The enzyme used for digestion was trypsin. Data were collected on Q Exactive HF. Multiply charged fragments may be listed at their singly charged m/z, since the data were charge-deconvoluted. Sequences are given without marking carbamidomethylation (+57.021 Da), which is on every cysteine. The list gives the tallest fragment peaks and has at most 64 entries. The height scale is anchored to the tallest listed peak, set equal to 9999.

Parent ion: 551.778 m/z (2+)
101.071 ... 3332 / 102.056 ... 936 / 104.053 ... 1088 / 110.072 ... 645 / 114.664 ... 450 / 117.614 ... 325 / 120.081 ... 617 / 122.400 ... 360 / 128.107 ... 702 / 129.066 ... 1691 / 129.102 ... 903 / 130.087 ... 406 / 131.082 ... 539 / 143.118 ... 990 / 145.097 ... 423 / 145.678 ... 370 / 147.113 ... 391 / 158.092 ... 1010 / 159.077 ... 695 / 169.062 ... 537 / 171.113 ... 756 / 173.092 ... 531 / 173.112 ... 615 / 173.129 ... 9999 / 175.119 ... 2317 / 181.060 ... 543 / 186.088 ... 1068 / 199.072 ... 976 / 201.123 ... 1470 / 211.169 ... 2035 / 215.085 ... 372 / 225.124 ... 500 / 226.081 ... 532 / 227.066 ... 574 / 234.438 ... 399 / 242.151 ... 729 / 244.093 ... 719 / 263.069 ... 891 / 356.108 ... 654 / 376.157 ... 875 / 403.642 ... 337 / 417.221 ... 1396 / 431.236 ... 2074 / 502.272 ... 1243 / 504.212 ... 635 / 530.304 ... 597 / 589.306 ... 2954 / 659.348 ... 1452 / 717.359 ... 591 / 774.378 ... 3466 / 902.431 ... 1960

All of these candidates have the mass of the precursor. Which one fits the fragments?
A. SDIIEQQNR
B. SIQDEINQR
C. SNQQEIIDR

Answer: B

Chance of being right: 0.99
Identified fragments: 101.071 -> imm Q, 102.056 -> imm E, 158.092 -> y1-NH3, 173.129 -> a2, 175.119 -> y1, 201.123 -> b2, 417.221 -> y3, 530.304 -> y4, 659.348 -> y5, 774.378 -> y6, 902.431 -> y7